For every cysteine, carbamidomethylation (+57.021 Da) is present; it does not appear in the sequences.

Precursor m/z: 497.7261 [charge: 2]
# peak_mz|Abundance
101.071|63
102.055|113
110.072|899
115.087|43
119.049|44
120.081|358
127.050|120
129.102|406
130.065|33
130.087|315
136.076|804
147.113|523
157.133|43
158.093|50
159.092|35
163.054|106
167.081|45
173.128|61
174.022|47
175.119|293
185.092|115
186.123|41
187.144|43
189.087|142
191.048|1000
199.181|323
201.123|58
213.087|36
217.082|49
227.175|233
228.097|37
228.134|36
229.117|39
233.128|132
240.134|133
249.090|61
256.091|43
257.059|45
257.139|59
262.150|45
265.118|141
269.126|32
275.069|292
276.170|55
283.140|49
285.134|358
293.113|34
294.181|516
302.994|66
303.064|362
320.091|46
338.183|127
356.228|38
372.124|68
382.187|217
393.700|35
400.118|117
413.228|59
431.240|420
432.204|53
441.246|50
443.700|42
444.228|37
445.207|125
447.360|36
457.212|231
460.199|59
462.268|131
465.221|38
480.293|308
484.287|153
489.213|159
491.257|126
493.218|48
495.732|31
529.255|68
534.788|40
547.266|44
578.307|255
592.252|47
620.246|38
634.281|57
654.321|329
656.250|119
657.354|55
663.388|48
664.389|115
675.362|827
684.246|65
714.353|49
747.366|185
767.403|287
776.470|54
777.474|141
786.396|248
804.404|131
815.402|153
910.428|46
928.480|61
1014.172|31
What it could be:
#1 [Carbamyl]-M[Oxidation]EPFHFK - 99%
Formula: C46H63N11O12S; Monoisotopic mass: 993.4378 Da; Precursor mass error: -0.2 ppm; Explained intensity: 46%; Taxon: Homo sapiens; Order taken from the database: none
Ion assignments: 147.113 y1 | 294.181 y2 | 431.240 y3 | 578.307 y4 | 675.362 y5 | 338.183 y5++ | 804.404 y6 | 191.048 b1 | 320.091 b2 | 129.102 y1-H2O | 130.087 y1-NH3 | 276.170 y2-H2O | 413.228 y3-H2O | 786.396 y6-H2O | 393.700 y6-H2O++ | 256.091 b2-CH4SO | 163.054 a1 | 489.213 parent-NH3++ | 382.187 int(PFH) | 432.204 int(FHF) | 529.255 int(PFHF) | 102.055 Imm-E | 110.072 Imm-H | 120.081 Imm-F

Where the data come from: Taxon: Homo sapiens. Sample conditions: extract: depleted plasma, basic reversed-phase peptide fraction; fraction: 6. Protease: trypsin. Fragmentation by HCD.